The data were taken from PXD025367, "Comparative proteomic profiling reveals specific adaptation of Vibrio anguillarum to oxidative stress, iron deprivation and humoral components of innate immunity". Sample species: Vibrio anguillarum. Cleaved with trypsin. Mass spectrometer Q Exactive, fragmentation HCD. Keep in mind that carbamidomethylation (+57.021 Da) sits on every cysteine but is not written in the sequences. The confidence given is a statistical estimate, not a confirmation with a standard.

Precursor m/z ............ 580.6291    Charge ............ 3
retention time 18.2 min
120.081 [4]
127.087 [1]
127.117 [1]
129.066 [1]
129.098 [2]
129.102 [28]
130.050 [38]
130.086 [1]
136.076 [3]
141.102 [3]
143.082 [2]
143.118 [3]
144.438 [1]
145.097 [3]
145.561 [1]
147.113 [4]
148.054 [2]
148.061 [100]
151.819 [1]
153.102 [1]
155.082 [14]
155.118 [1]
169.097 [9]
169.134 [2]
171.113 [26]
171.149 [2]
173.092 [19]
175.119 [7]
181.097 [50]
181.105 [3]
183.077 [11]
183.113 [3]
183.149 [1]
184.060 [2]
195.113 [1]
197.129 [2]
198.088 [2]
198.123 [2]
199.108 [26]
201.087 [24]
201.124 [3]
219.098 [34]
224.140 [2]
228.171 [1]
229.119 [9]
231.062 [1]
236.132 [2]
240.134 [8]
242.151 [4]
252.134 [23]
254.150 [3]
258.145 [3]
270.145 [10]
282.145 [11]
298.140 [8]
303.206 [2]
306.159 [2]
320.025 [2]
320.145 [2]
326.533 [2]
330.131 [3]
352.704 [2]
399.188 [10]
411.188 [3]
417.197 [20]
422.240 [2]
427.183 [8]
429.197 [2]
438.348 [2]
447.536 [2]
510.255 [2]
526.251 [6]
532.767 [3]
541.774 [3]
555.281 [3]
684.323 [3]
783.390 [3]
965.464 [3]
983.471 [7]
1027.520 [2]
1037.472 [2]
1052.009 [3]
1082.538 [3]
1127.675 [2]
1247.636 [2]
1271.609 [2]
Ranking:
1. EAVEKPAEEVVAAPTAE [98%]
Molecular formula: C75H122N18O29
Mass error: +1.7 ppm
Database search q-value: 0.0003
Neutral mass: 1738.865 Da
Explained peaks: y1-H2O = 130.050, internal PA-CO = 141.102, internal AA = 143.082, internal AV-CO = 143.118, y1 = 148.061, internal PA = 169.097, internal AV = 171.113, a2 = 173.092, internal PT-H2O = 181.097, b2-H2O = 183.077, internal PT = 199.108, b2 = 201.087, internal VE-CO = 201.124, y2 = 219.098, internal VE = 229.119, internal AAP = 240.134, internal VAA = 242.151, internal EK = 258.145, b5-H2O++ = 270.145, b3-H2O = 282.145, internal PAE = 298.140, y3 = 320.145, internal AEE = 330.131, y4-H2O = 399.188, b4-H2O = 411.188, y4 = 417.197, internal PAEE = 427.183, b4 = 429.197, internal PAEEV = 526.251, b10-H2O++ = 532.767, b10++ = 541.774, b9-H2O = 965.464, b9 = 983.471, b10 = 1082.538